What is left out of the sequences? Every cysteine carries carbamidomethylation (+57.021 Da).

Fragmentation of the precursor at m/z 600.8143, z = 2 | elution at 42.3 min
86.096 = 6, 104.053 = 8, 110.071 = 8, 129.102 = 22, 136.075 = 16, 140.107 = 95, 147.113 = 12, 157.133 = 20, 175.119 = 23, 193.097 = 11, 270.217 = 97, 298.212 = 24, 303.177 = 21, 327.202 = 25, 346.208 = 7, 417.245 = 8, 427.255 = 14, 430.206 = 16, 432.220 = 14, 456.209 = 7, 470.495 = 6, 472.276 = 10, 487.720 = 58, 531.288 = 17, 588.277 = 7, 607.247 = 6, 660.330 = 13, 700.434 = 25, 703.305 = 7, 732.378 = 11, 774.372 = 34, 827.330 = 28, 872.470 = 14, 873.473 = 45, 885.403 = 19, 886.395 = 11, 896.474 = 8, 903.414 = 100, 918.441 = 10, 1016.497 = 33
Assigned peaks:
m/z 175.12: y1 +R
m/z 303.18: y2 +Q
m/z 432.22: y3 +E
m/z 531.29: y4 +V
m/z 660.33: y5 +E
m/z 774.37: y6 +N
m/z 903.41: y7 +E
m/z 1016.50: y8 +L
m/z 298.21: b2 +K[+56.0262]L
m/z 427.26: b3 +E
m/z 885.40: y7-H2O
m/z 886.40: y7-NH3
m/z 157.13: a1
m/z 270.22: a2
m/z 86.10: L/I immonium
Putative peptide: K[+56.0262]LENEVEQR (0.90)
Modifications: propionylation on K1
Monoisotopic mass: 1199.6146 Da
Precursor error: -0.5 ppm
Matched intensity: 49%
Source protein: Nucleoprotein TPR (TPR, P12270)
Observed mass: 1199.614 Da

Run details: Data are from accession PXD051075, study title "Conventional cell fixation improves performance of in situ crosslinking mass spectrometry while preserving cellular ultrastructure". Species listed for the study: Escherichia coli and Homo sapiens. Sample conditions: strain: A549; material: cells; treatment: no fixation; dose: 1 mM labeling reagent; time: 30 min labeling; medium: Ham's F-12K with 10% FBS. The proteins had been digested by trypsin. Data were collected with HCD fragmentation on Orbitrap Eclipse.